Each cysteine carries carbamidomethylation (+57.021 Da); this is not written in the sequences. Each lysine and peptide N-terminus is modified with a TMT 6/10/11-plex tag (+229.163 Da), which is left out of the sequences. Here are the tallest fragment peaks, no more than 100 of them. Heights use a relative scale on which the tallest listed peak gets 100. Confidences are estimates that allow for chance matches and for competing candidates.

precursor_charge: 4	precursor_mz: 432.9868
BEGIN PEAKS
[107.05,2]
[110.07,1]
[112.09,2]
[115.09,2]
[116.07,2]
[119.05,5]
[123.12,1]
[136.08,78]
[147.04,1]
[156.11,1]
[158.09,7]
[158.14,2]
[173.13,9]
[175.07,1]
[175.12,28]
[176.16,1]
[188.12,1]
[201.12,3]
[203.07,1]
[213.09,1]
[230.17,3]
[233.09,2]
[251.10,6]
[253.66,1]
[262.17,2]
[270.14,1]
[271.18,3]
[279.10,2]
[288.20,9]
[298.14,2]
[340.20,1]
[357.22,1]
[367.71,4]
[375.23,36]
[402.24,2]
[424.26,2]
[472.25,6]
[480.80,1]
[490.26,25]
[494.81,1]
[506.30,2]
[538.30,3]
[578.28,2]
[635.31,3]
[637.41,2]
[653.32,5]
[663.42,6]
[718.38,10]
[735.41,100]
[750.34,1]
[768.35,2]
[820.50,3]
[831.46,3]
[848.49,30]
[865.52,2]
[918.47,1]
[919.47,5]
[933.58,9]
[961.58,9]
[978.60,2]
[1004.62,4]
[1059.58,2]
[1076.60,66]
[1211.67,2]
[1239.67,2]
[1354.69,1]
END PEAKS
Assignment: HRPDLIDYDSLR (firm)
Precursor mass error: +1.3 ppm
Intensity explained: 89%
Taxon: Nematostella vectensis
Neutral mass: 1727.918 Da
Fragment assignments: y1 175.12, y2 288.20, y3 375.23, y3++ 188.12, y4 490.26, y5 653.32, y6 768.35, b2++ 262.17, b4 735.41, b5 848.49, b6 961.58, b7 1076.60, b8 1239.67, b9 1354.69, y1-NH3 158.09, y2-NH3 271.18, y3-H2O 357.22, y4-H2O 472.25, y5-H2O 635.31, y6-H2O 750.34, b2-NH3 506.30, b2-NH3++ 253.66, b4-NH3 718.38, b5-NH3 831.46, b7-NH3 1059.58, a5 820.50, a6 933.58, a8 1211.67, internal SL-CO 173.13, internal DS-CO 175.07, internal SL 201.12, internal DS 203.07, internal PD 213.09, internal DY-CO 251.10, internal DY 279.10, imm. H 110.07, imm. R-NH3 112.09, imm. Y 136.08, intact tag 230.17

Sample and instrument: organism=Nematostella vectensis. enzyme=trypsin. Acquisition was done on Q Exactive.